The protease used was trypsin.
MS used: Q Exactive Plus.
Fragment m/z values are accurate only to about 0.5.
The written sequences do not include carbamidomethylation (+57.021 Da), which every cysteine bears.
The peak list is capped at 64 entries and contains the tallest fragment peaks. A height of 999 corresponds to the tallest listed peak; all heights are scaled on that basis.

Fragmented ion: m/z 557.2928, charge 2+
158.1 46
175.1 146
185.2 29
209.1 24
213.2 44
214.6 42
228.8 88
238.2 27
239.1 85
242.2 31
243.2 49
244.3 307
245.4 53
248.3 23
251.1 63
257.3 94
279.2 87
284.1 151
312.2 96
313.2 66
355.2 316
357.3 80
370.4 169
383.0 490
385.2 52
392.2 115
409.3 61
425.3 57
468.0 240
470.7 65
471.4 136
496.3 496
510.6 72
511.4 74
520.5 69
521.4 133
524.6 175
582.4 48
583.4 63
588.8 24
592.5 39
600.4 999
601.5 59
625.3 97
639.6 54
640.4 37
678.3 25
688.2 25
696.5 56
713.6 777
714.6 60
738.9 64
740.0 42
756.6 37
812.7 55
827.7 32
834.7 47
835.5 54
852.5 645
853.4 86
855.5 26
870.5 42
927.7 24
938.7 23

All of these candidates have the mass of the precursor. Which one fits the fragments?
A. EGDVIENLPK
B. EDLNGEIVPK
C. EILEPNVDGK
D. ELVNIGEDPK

Answer: A
The number of matched b and y ions is 8 for A, 4 for B, 3 for C and 3 for D.

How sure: 0.99
What each peak is:
244.3	y2
284.1	b3-H2O
357.3	y3
471.4	y4
496.3	b5-H2O
582.4	y5-H2O
583.4	y5-NH3
600.4	y5
601.5	y5 isotope
625.3	b6-H2O
696.5	y6-NH3
713.6	y6
714.6	y6 isotope
812.7	y7
852.5	b8-H2O
853.4	b8-H2O isotope
870.5	b8
927.7	y8